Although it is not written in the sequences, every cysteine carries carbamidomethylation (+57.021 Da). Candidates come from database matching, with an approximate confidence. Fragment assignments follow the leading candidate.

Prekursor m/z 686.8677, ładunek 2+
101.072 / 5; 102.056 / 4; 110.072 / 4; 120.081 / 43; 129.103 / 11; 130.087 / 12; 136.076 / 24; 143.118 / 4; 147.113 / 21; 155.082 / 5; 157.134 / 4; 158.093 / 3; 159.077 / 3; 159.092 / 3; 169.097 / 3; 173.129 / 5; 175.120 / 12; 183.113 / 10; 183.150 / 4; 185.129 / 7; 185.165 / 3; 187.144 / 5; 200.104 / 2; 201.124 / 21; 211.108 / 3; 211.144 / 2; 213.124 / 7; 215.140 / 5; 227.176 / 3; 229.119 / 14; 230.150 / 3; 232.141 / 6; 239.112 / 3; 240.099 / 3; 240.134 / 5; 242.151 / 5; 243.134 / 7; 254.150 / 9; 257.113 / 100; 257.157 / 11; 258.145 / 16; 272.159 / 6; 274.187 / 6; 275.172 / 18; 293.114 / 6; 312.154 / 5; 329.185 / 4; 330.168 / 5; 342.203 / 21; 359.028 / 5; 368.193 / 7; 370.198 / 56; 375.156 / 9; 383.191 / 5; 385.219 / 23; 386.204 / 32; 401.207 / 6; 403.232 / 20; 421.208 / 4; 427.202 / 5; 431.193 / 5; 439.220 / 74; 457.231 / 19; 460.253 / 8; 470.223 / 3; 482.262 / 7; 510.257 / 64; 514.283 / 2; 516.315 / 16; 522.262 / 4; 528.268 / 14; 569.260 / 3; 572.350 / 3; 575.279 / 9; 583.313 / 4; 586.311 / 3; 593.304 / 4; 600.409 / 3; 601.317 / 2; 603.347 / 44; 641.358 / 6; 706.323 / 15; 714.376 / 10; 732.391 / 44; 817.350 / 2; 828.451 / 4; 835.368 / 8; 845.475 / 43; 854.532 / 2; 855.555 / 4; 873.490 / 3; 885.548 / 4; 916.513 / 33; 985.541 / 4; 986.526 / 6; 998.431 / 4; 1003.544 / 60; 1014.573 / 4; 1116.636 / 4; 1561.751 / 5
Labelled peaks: imm Q at 101.072 | imm E at 102.056 | y1-H2O at 129.103 | y1-NH3 at 130.087 | y1 at 147.113 | int AL-CO at 157.134 | int SA at 159.077 | int LS-CO at 173.129 | int LS-H2O at 183.113 | int AL at 185.129 | int LS at 201.124 | int LE-CO at 215.140 | a2 at 229.119 | int IQ at 242.151 | int LE at 243.134 | int LSA-H2O at 254.150 | b2 at 257.113 | y2-NH3 at 258.145 | int LSA at 272.159 | y2 at 275.172 | int LES-H2O at 312.154 | int SIQ at 329.185 | int LES at 330.168 | a3 at 342.203 | b3 at 370.198 | y3-H2O at 385.219 | y3-NH3 at 386.204 | int SALE at 401.207 | y3 at 403.232 | b4-H2O at 439.220 | b4 at 457.231 | b5-H2O at 510.257 | y4 at 516.315 | b5 at 528.268 | y5 at 603.347 | b6 at 641.358 | y6-H2O at 714.376 | y6 at 732.391 | y7-NH3 at 828.451 | y7 at 845.475 | y8 at 916.513 | y9-H2O at 985.541 | y9-NH3 at 986.526 | y9 at 1003.544 | y10 at 1116.636
ID: [Formyl]-EVLSALESIQQK
Confidence: fairly high
Modifications: formylation on the N-terminus; Error: -2.7 ppm; Bonds covered: 10 of 11; Source protein: Catalase-peroxidase (katG, A0A8S8ZXI8); Protein's organism: Sordaria macrospora; Precursor neutral mass: 1371.721 Da; Residues whose order the peaks leave open: E1-V2

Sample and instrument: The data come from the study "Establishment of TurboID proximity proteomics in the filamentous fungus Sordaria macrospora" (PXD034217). The sample under study is from Sordaria macrospora. Experimental condition: material: mycelium; medium: Sordaria Westergaard's medium with 50 nM biotin and 40 mg/L arginine; time: 4 days growth; treatment: biotin boost 10 µM, 30 min; extract: biotin affinity purification (Strep-Tactin). Digestion of the proteins employed trypsin. The instrument in this experiment was Q Exactive HF. The software merged each recognised isotope cluster into one peak at charge 1.